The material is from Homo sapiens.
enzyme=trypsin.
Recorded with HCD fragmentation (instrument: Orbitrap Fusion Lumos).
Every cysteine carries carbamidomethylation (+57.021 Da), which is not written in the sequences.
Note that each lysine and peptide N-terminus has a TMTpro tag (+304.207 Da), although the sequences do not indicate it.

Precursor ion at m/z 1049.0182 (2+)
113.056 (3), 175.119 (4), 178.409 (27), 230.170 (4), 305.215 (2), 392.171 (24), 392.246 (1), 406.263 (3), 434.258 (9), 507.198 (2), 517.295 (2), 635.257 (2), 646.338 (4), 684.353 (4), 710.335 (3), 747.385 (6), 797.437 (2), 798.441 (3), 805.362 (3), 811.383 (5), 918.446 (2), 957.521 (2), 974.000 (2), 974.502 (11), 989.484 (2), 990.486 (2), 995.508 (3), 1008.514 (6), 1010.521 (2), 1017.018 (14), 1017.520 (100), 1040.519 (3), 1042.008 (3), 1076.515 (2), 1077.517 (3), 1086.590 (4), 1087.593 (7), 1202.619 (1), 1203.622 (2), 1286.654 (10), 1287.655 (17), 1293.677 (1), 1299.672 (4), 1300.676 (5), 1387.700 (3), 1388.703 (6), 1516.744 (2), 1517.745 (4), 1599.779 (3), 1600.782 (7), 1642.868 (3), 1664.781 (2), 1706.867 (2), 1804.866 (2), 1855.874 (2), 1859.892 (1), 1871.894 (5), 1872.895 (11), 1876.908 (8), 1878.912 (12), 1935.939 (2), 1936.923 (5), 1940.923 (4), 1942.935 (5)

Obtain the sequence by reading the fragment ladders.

Precursor (2+) at m/z 1049.0182: neutral mass 2096.022 Da.

Take water plus a proton (19.018) as the start and read the y series from the C-terminus:
y1 175.119: +156.101 = R
y3 392.171: +217.052 = a mass that would fit C(+57.02) + G
y4 507.198: +115.027 = D
y5 635.257: +128.059 = Q
y7 805.362: +170.105 = a mass that would fit A + V, or G + L/I
y8 918.446: +113.084 = L/I
y9 989.484: +71.038 = A
y10 1076.515: +87.031 = S
y12 1286.654: +210.139 = a mass that would fit L/I + P
y13 1387.700: +101.046 = T
y14 1516.744: +129.044 = E
Between the last y ion and the whole peptide (MH+): 580.29 = a mass that would fit E + M(+15.99), after taking off the terminal +304.21

b ladder, starting at 1.007 for a proton, read from the N-terminus:
b1 434.258: +433.251 = E with the terminal +304.21
b3 710.335: +276.077 = a mass that would fit E + M(+15.99)
b4 811.383: +101.048 = T

From b 434.258, y 1516.744 and the neutral mass: 147.03 = M(+15.99)

Partial sequence: EM(+15.99)ET<gap 210.139>SAL<gap 170.105>QD<gap 217.052>R. Any L could be I.

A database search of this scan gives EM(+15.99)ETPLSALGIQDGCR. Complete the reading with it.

210.139 Da is PL, whose residues add up to 210.137.
170.105 Da is GI, whose residues add up to 170.106.
217.052 Da is GC(+57.02), whose residues add up to 217.052.
Total: 2096.020 Da calculated, 2096.022 Da from the precursor.

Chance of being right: 99%
Assigned peaks:
m/z 175.119: y1 +R
m/z 392.171: y3 +GC
m/z 507.198: y4 +D
m/z 635.257: y5 +Q
m/z 805.362: y7 +GI
m/z 918.446: y8 +L
m/z 989.484: y9 +A
m/z 1076.515: y10 +S
m/z 1286.654: y12 +PL
m/z 1387.700: y13 +T
m/z 1516.744: y14 +E
m/z 434.258: b1 +E
m/z 710.335: b3 +M(+15.99)E
m/z 811.383: b4 +T
m/z 1599.779: y15-CH4SO
m/z 517.295: b2-CH4SO
m/z 646.338: b3-CH4SO
m/z 747.385: b4-CH4SO
m/z 957.521: b6-CH4SO
m/z 406.263: a1
m/z 1017.018: precursor-CH4SO^2
m/z 305.215: cleaved tag
m/z 990.486: y9+i
m/z 1077.517: y10+i